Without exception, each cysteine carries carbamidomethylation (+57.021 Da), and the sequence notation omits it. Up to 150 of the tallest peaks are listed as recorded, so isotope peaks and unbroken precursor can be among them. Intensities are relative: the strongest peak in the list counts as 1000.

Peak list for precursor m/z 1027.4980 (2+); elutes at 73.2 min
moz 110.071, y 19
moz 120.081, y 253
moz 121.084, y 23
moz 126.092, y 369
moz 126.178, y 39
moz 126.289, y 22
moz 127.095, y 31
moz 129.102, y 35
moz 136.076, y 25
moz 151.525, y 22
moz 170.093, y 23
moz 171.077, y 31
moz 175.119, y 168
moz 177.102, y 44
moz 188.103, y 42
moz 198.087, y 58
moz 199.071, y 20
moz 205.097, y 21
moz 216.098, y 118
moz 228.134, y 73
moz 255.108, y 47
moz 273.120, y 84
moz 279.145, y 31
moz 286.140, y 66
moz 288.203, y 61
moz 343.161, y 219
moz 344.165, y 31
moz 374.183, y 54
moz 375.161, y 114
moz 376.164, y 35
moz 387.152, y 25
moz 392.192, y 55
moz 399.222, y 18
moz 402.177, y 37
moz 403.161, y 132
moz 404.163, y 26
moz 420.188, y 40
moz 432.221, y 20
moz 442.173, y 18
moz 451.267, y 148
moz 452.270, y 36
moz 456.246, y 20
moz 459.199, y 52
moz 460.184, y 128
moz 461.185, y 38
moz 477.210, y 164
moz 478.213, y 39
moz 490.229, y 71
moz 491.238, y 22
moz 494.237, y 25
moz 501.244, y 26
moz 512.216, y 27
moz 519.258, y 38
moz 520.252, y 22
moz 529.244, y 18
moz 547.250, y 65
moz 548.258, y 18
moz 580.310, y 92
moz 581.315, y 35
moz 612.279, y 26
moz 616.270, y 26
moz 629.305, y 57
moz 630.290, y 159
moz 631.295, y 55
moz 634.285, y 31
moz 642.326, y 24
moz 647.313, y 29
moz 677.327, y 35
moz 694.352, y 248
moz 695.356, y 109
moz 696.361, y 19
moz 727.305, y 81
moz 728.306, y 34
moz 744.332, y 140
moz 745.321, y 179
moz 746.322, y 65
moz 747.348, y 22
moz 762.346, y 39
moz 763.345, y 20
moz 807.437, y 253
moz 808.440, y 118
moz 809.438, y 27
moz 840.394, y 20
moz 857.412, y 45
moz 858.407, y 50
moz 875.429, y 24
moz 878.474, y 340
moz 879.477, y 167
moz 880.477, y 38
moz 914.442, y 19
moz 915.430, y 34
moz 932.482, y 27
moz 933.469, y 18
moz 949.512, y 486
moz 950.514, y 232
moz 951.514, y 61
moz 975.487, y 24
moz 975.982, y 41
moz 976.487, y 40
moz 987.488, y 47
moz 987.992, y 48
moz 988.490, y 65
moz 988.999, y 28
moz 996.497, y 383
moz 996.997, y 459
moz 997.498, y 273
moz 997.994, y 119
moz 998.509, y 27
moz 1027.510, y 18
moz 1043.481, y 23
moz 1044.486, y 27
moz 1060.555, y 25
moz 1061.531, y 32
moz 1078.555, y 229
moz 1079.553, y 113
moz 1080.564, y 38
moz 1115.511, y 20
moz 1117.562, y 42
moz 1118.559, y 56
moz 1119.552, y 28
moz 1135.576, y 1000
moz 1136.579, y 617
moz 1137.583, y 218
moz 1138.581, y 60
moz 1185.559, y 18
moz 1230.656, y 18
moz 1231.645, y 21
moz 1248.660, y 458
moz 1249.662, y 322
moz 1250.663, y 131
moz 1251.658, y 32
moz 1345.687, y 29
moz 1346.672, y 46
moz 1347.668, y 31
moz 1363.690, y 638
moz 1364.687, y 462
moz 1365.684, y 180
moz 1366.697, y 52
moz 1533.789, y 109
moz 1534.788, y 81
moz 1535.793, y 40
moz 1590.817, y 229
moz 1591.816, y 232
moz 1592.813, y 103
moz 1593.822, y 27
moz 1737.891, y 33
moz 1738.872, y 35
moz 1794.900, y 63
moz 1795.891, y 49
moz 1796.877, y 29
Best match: QSGFGK[Malonyl]DLGEAALNEYLR [99%]
Mods: malonylation on K6 | Theoretical neutral mass: 2052.9752 Da | Precursor error: +3.0 ppm | Intensity explained: 63% | Bonds covered: 16 of 17 | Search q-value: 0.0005 | Organism: Mus musculus | Order not shown by the fragments: Q1-S2
Fragment annotation: 1135.58 [y10], 1363.69 [y12], 1136.58 [y10 isotope], 949.51 [y8], 1364.69 [y12 isotope], 1248.66 [y11], 878.47 [y7], 1249.66 [y11 isotope], 120.08 [imm(F)], 807.44 [y6], 694.35 [y5], 950.51 [y8 isotope], 1078.56 [y9], 1137.58 [y10 2nd isotope], 1365.68 [y12 2nd isotope], 175.12 [y1], 879.48 [y7 isotope], 477.21 [b5], 451.27 [y3], 403.16 [b4-NH3], 1250.66 [y11 2nd isotope], 460.18 [b5-NH3], 216.10 [b2], 808.44 [y6 isotope], 1079.55 [y9 isotope], 695.36 [y5 isotope], 580.31 [y4], 273.12 [b3], 228.13 [LN internal], 286.14 [DLG internal], 951.51 [y8 2nd isotope], 288.20 [y2], 1138.58 [y10 3rd isotope], 198.09 [b2-H2O], 1118.56 [y10-NH3], 392.19 [a4], 459.20 [b5-H2O], 1366.70 [y12 3rd isotope], 255.11 [b3-H2O], 1346.67 [y12-NH3], 177.10 [GF-CO internal], 1117.56 [y10-H2O], 188.10 [a2], 420.19 [b4], 478.21 [b5 isotope], 880.48 [y7 2nd isotope], 461.19 [b5-NH3 isotope], 1080.56 [y9 2nd isotope], 402.18 [b4-H2O], 452.27 [y3 isotope], 677.33 [y5-NH3], 581.32 [y4 isotope], 1251.66 [y11 3rd isotope], 1061.53 [y9-NH3], 1347.67 [y12-NH3 isotope], 1345.69 [y12-H2O], 809.44 [y6 2nd isotope], 932.48 [y8-NH3], 404.16 [b4-NH3 isotope], 387.15 [GK[Malonyl]D internal], 136.08 [imm(Y)], 121.08 [imm(F) isotope], 205.10 [GF internal], 199.07 [b2-NH3], 696.36 [y5 2nd isotope], 1230.66 [y11-H2O]

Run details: The origin of the sample is Mus musculus. Enzyme used for proteolysis: trypsin. How were the spectra acquired? On Orbitrap Exploris 480, using HCD.